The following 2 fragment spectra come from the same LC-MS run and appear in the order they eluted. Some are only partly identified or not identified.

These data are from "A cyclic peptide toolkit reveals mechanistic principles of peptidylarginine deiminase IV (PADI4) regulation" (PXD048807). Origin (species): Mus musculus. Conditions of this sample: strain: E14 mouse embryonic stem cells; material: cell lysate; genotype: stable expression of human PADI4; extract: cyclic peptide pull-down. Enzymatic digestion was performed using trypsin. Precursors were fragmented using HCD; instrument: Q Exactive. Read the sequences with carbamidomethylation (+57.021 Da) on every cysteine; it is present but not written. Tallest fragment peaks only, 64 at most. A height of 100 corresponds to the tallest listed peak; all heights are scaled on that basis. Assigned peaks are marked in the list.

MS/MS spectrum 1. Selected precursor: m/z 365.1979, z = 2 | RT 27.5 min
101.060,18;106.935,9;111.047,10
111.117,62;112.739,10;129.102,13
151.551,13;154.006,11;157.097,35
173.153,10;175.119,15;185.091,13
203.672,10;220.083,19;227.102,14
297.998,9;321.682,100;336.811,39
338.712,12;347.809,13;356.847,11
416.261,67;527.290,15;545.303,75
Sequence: none found

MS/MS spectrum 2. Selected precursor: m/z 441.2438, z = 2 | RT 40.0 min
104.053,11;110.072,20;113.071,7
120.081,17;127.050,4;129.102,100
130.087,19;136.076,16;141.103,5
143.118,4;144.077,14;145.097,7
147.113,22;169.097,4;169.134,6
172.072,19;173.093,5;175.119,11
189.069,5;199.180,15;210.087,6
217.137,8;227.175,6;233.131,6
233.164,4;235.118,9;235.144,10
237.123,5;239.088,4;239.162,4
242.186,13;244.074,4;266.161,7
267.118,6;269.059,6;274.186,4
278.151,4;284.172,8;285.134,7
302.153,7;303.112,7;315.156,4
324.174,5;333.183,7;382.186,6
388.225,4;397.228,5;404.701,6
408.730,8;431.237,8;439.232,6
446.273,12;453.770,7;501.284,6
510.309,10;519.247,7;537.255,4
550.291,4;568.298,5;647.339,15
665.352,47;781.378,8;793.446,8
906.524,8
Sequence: none found